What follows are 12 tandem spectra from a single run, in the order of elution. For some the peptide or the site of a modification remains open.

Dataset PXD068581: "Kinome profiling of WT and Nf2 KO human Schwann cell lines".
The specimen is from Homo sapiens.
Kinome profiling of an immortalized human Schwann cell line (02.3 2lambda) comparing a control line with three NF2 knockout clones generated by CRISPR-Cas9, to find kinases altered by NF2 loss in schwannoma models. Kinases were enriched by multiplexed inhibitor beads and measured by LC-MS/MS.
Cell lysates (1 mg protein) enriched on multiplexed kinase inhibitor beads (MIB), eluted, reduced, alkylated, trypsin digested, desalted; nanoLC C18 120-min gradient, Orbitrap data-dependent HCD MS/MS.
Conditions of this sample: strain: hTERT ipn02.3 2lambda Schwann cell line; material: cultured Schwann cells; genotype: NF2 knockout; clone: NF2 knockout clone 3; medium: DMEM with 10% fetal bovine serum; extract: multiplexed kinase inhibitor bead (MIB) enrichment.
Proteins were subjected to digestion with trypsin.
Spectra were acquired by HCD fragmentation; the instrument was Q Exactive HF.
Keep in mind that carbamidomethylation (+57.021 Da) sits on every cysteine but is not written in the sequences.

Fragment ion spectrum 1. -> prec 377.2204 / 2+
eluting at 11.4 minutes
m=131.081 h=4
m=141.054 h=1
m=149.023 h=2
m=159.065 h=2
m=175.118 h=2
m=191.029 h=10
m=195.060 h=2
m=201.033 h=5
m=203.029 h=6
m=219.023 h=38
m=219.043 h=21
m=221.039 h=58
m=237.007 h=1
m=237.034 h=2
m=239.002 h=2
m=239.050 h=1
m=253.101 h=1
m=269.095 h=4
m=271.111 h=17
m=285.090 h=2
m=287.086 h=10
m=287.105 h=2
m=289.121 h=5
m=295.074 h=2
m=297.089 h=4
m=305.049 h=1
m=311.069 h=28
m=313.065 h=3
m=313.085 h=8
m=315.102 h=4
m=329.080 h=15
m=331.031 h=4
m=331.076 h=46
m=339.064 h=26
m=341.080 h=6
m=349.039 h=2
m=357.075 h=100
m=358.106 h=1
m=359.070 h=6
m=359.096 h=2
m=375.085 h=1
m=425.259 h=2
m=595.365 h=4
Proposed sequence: unknown

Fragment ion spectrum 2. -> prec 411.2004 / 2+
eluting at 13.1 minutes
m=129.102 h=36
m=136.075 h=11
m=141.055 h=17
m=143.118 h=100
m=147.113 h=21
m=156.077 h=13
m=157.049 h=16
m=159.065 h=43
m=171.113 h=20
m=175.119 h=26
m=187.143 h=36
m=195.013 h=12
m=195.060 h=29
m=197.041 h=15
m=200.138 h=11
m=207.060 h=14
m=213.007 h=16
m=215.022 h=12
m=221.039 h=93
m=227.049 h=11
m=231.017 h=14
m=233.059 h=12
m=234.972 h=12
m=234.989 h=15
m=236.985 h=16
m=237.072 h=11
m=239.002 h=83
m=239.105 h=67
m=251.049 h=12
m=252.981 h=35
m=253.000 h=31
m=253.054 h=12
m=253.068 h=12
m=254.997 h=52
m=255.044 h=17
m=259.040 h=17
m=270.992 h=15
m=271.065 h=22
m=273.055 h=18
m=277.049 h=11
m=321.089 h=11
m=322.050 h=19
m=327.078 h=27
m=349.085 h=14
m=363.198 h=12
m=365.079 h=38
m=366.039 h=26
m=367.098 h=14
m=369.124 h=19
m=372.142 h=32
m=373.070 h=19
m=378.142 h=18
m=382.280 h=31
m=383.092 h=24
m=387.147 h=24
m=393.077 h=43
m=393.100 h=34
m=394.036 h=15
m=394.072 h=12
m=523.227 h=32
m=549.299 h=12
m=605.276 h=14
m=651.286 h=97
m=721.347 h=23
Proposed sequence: GLGACTSR [weak]
Ion assignments: 143.12 -> a2, 651.29 -> y6, 523.23 -> y4, 175.12 -> y1, 171.11 -> b2, 363.20 -> y3, 200.14 -> a3

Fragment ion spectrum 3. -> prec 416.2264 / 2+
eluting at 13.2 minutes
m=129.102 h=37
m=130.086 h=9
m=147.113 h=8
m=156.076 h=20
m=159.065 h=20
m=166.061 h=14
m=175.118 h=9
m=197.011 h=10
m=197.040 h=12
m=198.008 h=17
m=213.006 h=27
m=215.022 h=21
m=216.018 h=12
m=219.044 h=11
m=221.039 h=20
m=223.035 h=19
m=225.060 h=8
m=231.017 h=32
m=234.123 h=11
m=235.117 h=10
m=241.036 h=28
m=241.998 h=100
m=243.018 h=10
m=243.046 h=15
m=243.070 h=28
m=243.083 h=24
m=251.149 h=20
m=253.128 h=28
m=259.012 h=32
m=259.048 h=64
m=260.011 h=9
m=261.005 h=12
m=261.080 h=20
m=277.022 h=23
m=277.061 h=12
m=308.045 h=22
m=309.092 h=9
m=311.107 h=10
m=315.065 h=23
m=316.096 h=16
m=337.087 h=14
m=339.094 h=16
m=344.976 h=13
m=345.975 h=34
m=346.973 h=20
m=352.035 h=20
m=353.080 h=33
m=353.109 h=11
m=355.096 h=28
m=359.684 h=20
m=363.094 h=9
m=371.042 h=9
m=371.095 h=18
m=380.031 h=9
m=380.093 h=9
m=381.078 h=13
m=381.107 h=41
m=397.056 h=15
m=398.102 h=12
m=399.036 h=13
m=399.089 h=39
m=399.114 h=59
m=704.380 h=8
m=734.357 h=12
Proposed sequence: LHSLQPH [weak]
Ion assignments: 253.13 -> y2, 359.68 -> y6^2+, 251.15 -> b2, 156.08 -> y1, 235.12 -> y2-H2O

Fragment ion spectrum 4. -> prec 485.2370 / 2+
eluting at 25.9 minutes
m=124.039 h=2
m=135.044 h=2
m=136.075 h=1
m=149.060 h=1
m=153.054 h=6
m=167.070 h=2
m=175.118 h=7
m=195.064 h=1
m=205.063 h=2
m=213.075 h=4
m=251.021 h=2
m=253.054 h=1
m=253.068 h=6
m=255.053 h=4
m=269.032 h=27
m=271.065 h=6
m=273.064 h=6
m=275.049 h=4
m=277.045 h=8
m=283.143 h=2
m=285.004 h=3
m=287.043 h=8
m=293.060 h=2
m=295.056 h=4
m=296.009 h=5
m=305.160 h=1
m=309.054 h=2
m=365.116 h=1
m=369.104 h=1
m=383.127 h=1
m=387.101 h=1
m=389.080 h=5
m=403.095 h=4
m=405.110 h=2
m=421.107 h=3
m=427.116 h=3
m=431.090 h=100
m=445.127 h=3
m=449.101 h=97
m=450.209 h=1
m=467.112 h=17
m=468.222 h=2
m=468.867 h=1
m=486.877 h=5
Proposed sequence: unidentified

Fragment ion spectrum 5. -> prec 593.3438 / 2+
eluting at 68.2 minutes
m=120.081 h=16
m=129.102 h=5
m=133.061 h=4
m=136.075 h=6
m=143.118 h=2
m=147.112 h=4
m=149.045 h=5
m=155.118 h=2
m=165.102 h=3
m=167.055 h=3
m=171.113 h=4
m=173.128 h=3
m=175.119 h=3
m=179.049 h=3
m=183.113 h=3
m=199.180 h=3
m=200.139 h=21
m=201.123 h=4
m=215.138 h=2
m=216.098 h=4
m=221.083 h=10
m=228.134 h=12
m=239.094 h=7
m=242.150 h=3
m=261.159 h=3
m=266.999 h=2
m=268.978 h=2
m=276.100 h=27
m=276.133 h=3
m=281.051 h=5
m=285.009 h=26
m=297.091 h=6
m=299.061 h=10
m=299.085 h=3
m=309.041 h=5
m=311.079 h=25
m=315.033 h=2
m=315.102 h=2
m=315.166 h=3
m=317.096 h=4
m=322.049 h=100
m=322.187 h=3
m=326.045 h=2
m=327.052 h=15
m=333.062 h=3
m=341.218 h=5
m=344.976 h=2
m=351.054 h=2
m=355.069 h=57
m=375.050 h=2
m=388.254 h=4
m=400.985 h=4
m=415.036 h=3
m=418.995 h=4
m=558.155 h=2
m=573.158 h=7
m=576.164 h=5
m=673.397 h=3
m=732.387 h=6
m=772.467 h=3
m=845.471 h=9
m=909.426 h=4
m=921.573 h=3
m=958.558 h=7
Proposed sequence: NLLINTEGAIK [moderate]
Ion assignments: 200.14 -> a2, 228.13 -> b2, 845.47 -> y8, 958.56 -> y9, 732.39 -> y7, 341.22 -> b3, 129.10 -> y1-H2O, 388.25 -> y4, 147.11 -> y1

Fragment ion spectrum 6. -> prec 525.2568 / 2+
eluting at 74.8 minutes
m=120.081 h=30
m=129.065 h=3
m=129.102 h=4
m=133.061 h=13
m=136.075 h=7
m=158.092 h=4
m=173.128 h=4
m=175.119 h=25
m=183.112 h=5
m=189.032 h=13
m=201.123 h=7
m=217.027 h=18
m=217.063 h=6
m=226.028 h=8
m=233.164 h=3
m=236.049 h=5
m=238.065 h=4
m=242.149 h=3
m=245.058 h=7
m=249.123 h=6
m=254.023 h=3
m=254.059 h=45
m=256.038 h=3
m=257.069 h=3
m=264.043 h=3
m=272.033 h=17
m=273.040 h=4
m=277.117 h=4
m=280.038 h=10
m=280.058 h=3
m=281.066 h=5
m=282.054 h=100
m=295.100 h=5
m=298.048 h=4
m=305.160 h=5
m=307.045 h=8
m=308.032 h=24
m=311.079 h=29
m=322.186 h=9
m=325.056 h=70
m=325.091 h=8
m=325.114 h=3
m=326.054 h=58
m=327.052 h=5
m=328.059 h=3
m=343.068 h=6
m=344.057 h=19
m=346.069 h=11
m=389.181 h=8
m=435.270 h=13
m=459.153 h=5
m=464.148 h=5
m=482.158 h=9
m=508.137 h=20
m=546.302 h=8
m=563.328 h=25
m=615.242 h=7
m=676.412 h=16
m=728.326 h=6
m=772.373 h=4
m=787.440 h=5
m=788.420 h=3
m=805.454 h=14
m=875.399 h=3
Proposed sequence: M(ox)D(-h2o)ELQLFR [strong]
Modifications: oxidation on M1 and dehydration on D2 | Theoretical neutral mass: 1048.5012 Da | Cleavages seen: 6 of 7 | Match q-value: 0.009 | Protein match: Transitional endoplasmic reticulum ATPase (VCP, P55072) | Taxon: Homo sapiens | Residues whose order the peaks leave open: M1-D2
Ion assignments: 120.08 -> immonium F, 175.12 -> y1, 563.33 -> y4, 676.41 -> y5, 805.45 -> y6, 435.27 -> y3, 322.19 -> y2, 546.30 -> y4-NH3, 615.24 -> b5, 245.06 -> b2, 728.33 -> b6, 217.06 -> a2, 305.16 -> y2-NH3, 787.44 -> y6-H2O, 158.09 -> y1-NH3, 875.40 -> b7

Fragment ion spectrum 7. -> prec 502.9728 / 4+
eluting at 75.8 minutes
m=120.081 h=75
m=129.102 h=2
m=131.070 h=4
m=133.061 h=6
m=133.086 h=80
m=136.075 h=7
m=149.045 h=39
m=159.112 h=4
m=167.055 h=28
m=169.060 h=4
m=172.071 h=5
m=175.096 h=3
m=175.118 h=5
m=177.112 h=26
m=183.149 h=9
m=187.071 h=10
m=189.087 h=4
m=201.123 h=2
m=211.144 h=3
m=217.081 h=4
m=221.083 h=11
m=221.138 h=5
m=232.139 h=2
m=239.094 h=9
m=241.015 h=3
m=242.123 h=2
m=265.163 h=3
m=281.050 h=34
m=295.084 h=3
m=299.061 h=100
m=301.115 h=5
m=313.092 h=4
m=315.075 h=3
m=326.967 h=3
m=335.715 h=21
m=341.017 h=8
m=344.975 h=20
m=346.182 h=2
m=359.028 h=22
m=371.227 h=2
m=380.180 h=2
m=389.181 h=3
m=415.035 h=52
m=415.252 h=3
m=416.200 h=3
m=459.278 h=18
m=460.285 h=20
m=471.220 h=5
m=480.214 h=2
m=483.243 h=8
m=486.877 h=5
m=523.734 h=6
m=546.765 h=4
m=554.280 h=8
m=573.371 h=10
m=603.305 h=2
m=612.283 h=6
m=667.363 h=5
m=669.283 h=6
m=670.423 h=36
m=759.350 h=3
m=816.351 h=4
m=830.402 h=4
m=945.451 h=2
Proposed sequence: LDHSTDFFSEAFEHNGR [very strong]
Modifications: none | Theoretical neutral mass: 2007.8711 Da | Cleavages seen: 10 of 16 | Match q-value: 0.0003 | Protein match: 1,4-alpha-glucan-branching enzyme (GBE1, Q04446) | Taxon: Homo sapiens | Residues whose order the peaks leave open: L1-D6, E10-A11
Ion assignments: 120.08 -> immonium F, 483.24 -> y4, 669.28 -> b6, 523.73 -> y9^2+, 612.28 -> y5, 175.12 -> y1, 816.35 -> b7, 759.35 -> y6, 232.14 -> y2, 480.21 -> y8^2+, 346.18 -> y3, 380.18 -> y6^2+, 201.12 -> a2, 242.12 -> y4^2+

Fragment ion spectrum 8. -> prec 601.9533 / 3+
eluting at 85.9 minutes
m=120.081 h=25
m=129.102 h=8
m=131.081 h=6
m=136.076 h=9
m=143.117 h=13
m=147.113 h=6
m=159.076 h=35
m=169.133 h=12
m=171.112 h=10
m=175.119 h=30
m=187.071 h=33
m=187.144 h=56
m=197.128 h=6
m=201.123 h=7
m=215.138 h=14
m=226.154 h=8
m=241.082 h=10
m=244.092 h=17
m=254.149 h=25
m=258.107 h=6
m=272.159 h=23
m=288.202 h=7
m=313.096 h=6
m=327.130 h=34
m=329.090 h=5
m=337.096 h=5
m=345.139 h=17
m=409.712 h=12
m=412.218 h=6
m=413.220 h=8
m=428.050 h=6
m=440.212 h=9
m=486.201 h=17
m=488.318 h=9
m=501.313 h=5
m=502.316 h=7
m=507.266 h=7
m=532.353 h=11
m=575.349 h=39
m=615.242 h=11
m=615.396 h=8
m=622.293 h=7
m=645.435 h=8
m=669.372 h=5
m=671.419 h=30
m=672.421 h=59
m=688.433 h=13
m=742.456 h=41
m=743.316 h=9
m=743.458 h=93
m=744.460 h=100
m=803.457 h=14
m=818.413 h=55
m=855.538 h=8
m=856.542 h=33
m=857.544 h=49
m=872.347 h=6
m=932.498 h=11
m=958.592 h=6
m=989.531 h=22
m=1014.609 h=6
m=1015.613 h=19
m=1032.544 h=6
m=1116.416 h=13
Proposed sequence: M(ox)E(-h2o)VQEQEEDISSLIR [moderate]; else M(ox)EVQE(-h2o)QEEDISSLIR [very weak]
Protein match: DNA-dependent protein kinase catalytic subunit (PRKDC, P78527) | Taxon: Homo sapiens
Ion assignments for the first candidate: 575.35 -> y5, 175.12 -> y1, 486.20 -> b4, 803.46 -> y7, 688.43 -> y6, 1116.42 -> b9, 615.24 -> b5, 932.50 -> y8, 488.32 -> y4, 288.20 -> y2, 872.35 -> b7

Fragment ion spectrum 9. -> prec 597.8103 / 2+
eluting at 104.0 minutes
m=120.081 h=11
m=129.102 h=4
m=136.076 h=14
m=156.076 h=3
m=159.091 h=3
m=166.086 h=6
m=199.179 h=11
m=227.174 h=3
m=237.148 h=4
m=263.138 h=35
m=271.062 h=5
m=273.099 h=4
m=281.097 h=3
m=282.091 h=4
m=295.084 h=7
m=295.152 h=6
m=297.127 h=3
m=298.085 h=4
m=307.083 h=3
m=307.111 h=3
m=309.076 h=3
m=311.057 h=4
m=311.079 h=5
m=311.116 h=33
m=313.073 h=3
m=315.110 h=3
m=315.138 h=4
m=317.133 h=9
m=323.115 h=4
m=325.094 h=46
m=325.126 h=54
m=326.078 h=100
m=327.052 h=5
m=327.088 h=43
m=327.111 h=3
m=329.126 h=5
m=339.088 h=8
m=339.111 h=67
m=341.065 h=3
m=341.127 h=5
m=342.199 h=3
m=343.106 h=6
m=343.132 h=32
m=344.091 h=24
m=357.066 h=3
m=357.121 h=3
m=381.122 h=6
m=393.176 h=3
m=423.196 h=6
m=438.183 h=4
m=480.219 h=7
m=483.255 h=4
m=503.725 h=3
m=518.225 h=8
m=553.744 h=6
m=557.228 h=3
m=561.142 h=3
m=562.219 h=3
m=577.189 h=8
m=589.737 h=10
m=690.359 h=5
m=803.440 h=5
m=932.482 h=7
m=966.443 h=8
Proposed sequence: DGIHGPLLEPF [moderate]
Ion assignments: 263.14 -> y2, 120.08 -> immonium F, 480.22 -> b5, 932.48 -> b9, 423.20 -> b4, 166.09 -> y1, 690.36 -> b7, 803.44 -> b8

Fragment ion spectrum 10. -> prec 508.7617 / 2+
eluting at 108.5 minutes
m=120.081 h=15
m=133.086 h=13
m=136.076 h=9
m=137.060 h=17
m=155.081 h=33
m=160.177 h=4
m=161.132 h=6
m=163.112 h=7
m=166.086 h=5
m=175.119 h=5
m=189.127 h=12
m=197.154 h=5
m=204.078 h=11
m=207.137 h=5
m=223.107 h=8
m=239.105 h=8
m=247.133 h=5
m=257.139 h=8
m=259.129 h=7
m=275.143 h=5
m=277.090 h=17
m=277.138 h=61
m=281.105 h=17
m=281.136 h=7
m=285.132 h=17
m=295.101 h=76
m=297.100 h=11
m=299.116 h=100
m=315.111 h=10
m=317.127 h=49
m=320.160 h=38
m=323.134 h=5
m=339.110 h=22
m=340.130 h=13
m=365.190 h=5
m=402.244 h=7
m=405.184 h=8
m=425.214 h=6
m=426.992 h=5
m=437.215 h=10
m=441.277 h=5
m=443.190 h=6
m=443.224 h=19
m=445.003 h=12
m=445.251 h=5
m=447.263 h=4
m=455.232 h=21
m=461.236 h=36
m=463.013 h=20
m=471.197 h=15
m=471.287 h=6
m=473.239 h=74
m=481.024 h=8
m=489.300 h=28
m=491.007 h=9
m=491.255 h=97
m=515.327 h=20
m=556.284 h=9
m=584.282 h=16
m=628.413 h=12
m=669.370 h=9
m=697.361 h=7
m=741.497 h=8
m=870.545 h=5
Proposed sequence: HFADLLPGF [strong]
Modifications: none | Theoretical neutral mass: 1015.5127 Da | Cleavages seen: 6 of 8 | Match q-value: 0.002 | Protein match: Importin-5 (IPO5, O00410) | Taxon: Homo sapiens | Specificity: one end was not made by the enzyme | Residues whose order the peaks leave open: H1-F2, A3-D4
Ion assignments: 320.16 -> y3, 285.13 -> b2, 584.28 -> b5, 471.20 -> b4, 120.08 -> immonium F, 669.37 -> a6, 556.28 -> a5, 257.14 -> a2, 223.11 -> y2, 697.36 -> b6, 166.09 -> y1

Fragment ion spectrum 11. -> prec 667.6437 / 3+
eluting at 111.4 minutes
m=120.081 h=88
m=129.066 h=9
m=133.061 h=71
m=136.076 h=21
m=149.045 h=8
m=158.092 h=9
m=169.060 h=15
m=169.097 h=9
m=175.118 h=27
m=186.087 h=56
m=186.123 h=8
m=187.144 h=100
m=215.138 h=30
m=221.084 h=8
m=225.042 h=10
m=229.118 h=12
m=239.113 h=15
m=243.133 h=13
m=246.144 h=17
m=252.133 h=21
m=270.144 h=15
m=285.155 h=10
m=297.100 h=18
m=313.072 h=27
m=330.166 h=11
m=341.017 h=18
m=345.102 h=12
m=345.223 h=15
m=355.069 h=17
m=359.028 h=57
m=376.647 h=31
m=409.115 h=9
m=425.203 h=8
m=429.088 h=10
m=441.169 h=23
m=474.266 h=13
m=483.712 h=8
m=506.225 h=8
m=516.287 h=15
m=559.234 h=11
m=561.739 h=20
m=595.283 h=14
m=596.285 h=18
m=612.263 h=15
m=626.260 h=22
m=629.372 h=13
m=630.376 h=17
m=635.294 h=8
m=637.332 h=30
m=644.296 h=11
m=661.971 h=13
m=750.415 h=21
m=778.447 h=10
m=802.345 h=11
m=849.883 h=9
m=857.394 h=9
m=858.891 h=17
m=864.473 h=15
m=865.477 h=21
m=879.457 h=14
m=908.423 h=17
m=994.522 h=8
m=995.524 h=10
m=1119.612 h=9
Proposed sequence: GQVLNSDELQELYEGLR, carrying a calcium ion in place of two protons (+37.947 Da) at an undetermined site [strong]
Protein match: Pyridoxal kinase (PDXK, O00764) | Taxon: Homo sapiens
Ion assignments: 186.09 -> b2, 637.33 -> y5, 175.12 -> y1, 750.42 -> y6, 136.08 -> immonium Y, 858.89 -> y14^2+, 908.42 -> y15^2+, 169.06 -> b2-NH3, 345.22 -> y3, 879.46 -> y7, 474.27 -> y4, 661.97 -> precursor-NH3^3+, 644.30 -> y10^2+, 802.35 -> y13^2+, 285.16 -> b3, 158.09 -> a2, 849.88 -> y14-H2O^2+, 635.29 -> y10-H2O^2+

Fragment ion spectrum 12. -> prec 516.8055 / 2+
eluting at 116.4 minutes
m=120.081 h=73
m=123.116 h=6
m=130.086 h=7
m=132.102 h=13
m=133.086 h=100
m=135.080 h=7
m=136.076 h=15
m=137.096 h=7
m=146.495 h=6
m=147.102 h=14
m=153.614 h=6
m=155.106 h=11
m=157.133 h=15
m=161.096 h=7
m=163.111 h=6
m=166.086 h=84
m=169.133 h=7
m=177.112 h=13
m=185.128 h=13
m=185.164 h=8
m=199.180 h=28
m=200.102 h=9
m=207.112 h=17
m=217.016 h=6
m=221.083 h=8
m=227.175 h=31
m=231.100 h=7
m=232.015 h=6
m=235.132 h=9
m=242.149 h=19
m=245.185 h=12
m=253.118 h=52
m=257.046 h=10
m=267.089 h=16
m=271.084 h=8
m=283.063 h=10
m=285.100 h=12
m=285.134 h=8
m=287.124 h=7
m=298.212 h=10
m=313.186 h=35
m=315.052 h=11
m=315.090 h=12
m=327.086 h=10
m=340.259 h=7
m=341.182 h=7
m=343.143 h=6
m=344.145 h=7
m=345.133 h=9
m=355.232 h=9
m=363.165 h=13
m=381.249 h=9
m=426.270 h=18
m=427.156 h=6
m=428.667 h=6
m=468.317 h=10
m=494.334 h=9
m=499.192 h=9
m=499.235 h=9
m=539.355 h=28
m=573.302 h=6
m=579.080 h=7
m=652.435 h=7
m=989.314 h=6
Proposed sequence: LLLQAIQSF [very strong]
Modifications: none | Theoretical neutral mass: 1031.6015 Da | Cleavages seen: 7 of 8 | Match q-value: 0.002 | Protein match: Inhibitor of nuclear factor kappa-B kinase subunit beta (IKBKB, O14920) | Taxon: Homo sapiens | Specificity: one end was not made by the enzyme | Residues whose order the peaks leave open: none
Ion assignments: 166.09 -> y1, 120.08 -> immonium F, 253.12 -> y2, 313.19 -> internal LQA, 227.18 -> b2, 199.18 -> a2, 539.36 -> b5, 426.27 -> internal LLQA, 363.17 -> y3-H2O, 468.32 -> b4, 355.23 -> internal LLQ, 340.26 -> b3, 652.44 -> b6